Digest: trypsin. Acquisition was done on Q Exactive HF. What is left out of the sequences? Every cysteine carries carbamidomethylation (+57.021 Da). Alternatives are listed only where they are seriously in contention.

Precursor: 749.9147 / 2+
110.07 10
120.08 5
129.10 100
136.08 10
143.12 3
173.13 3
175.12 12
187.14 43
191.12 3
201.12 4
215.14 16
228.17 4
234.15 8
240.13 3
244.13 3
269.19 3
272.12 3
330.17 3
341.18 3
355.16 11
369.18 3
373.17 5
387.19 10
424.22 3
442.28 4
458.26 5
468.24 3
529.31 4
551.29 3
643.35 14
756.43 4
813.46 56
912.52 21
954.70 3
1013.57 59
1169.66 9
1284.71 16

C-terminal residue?
R, that is, arginine.

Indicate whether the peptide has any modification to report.
No, there is none to report.

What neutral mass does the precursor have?
Result 1497.815 Da; calc: (m/z − 1.00728) × 2.

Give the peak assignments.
{"173.13": "int VT-CO", "175.12": "y1", "187.14": "a2", "201.12": "int VT", "215.14": "b2", "272.12": "int DGV", "330.17": "b3", "369.18": "b4-H2O", "373.17": "int DGVT", "387.19": "b4", "442.28": "y4", "468.24": "b5-H2O", "529.31": "y5", "643.35": "y6", "756.43": "y7", "813.46": "y8", "912.52": "y9", "1013.57": "y10", "1169.66": "y12"}

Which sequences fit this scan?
{"TLDGVTVGLNSPVAR": 0.99}

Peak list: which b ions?
b2, b3 and b4.